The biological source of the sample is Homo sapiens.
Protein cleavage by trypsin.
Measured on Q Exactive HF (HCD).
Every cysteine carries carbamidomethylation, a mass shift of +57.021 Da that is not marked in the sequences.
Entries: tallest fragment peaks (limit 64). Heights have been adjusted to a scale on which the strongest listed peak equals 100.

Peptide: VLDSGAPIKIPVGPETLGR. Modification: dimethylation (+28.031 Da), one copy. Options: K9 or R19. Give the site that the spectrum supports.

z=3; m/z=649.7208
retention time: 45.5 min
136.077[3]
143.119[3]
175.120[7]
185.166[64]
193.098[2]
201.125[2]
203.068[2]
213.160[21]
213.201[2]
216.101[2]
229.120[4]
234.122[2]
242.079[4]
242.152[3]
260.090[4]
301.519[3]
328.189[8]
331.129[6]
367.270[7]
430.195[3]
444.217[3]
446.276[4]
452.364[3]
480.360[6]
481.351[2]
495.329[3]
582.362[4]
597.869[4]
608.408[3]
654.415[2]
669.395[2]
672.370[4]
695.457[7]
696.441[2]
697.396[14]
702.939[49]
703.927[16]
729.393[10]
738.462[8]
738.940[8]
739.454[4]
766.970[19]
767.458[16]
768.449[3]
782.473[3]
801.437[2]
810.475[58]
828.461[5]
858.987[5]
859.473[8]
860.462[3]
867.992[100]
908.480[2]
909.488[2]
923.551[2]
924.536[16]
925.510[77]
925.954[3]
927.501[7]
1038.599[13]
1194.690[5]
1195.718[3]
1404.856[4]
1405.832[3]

Evidence: y7 at 729.393, y9 at 925.510 and y10 at 1038.599. Fits K9. Does not fit R19. The modification is placed on K9, which gives VLDSGAPIK[Dimethyl]IPVGPETLGR.

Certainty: highly likely
Peaks accounted for: 175.120: y1 | 185.166: a2 | 201.125: internal-LD-CO | 203.068: internal-DS | 213.160: b2 | 216.101: internal-SGA | 229.120: internal-LD | 242.079: internal-DSG-H2O | 260.090: internal-DSG | 328.189: b3 | 331.129: internal-DSGA | 367.270: internal-PIK[Dimethyl] | 446.276: y4 | 480.360: internal-PIK[Dimethyl]I | 597.869: y11++ | 654.415: y12++ | 672.370: y6 | 702.939: y13++ | 729.393: y7 | 738.462: y14++ | 766.970: y15++ | 810.475: y16++ | 828.461: y8 | 858.987: y17-H2O++ | 859.473: y17-NH3++ | 867.992: y17++ | 908.480: y9-NH3 | 909.488: y9-NH3 isotope | 924.536: y18++ | 925.510: y9 | 1038.599: y10 | 1404.856: y13